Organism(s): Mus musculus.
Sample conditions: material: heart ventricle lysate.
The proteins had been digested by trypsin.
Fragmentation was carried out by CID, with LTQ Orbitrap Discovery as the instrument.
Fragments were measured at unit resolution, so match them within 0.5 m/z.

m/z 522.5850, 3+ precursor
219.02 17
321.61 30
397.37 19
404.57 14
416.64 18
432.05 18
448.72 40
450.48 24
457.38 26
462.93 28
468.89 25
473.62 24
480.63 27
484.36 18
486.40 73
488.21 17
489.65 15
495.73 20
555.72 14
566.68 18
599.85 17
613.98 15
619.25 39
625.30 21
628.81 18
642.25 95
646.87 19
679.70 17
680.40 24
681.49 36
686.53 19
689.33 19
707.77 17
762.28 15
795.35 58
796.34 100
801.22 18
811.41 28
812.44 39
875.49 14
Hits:
1) (+57.02)-M(+15.99)YKEEGLNAFYK | 90%
Formula: C71H104N16O22S | Matched intensity: 28% | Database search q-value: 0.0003 | Protein match: Solute carrier family 25 member 3 (Slc25a3, Q8VEM8) | Location: 202-213 | Order not shown by the fragments: K3-E4, N8-A9, Y11-K12
Peak identities:
219.02 17 n/a
321.61 30 n/a
397.37 19 b6-H2O++
404.57 14 n/a
416.64 18 n/a
432.05 18 n/a
448.72 40 n/a
450.48 24 n/a
457.38 26 y3
462.93 28 n/a
468.89 25 n/a
473.62 24 n/a
480.63 27 n/a
484.36 18 n/a
486.40 73 n/a
488.21 17 n/a
489.65 15 n/a
495.73 20 n/a
555.72 14 b9++
566.68 18 n/a
599.85 17 y10++
613.98 15 n/a
619.25 39 n/a
625.30 21 b4
628.81 18 b10++
642.25 95 y5
646.87 19 n/a
679.70 17 n/a
680.40 24 n/a
681.49 36 y11++
686.53 19 n/a
689.33 19 n/a
707.77 17 n/a
762.28 15 n/a
795.35 58 n/a
796.34 100 n/a
801.22 18 n/a
811.41 28 b6
812.44 39 y7
875.49 14 n/a